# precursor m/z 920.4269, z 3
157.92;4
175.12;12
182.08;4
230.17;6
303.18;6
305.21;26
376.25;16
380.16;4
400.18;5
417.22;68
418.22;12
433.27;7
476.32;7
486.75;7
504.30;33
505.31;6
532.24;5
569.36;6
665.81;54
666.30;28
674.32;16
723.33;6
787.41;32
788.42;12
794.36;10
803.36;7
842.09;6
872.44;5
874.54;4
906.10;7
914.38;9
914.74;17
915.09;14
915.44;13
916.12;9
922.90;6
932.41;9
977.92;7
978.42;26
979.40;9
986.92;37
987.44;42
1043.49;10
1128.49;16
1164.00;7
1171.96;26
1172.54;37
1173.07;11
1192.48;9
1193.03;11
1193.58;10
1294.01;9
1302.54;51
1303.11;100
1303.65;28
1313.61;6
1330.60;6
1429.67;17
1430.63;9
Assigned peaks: 175.12 -> y1 +R | 303.18 -> y2 +Q | 417.22 -> y3 +N | 532.24 -> y4 +D | 674.32 -> y6 +AA | 803.36 -> y7 +E | 932.41 -> y8 +E | 1330.60 -> y11 +NQR | 665.81 -> y11++ | 723.33 -> y12++ +D | 794.36 -> y14++ +AA | 922.90 -> y17++ +GAE | 986.92 -> y18++ +Q | 1128.49 -> y21++ +PAD | 1164.00 -> y22++ +A | 376.25 -> b1 +(+304.21)-A | 433.27 -> b2 +G | 504.30 -> b3 +A | 787.41 -> b6 +PAD | 1429.67 -> b13 | 1043.49 -> b18++ | 400.18 -> y3-NH3 | 914.38 -> y8-H2O | 1313.61 -> y11-NH3 | 977.92 -> y18-H2O++ | 978.42 -> y18-NH3++ | 476.32 -> a3 | 914.74 -> prec-NH3+++ | 305.21 -> cleaved tag
Interpretation: (+304.21)-AGAPADQGAEAADNQREEAADNQR
Assignment confidence: secure, 99%
PTMs: a TMTpro tag on the N-terminus
Backbone bonds with an ion: 15 of 23
Source protein: Coiled-coil domain-containing protein 8 (CCDC8, Q9H0W5)
Protein positions: 321-344
Species: Homo sapiens

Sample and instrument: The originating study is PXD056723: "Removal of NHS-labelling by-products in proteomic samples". Organisms in this study: Homo sapiens and Bos taurus. The sample: strain: Expi293; material: cell line tryptic peptides; treatment: Tris quench. Protease for the digest: trypsin. The instrument in this experiment was Orbitrap Ascend; ions were fragmented by HCD.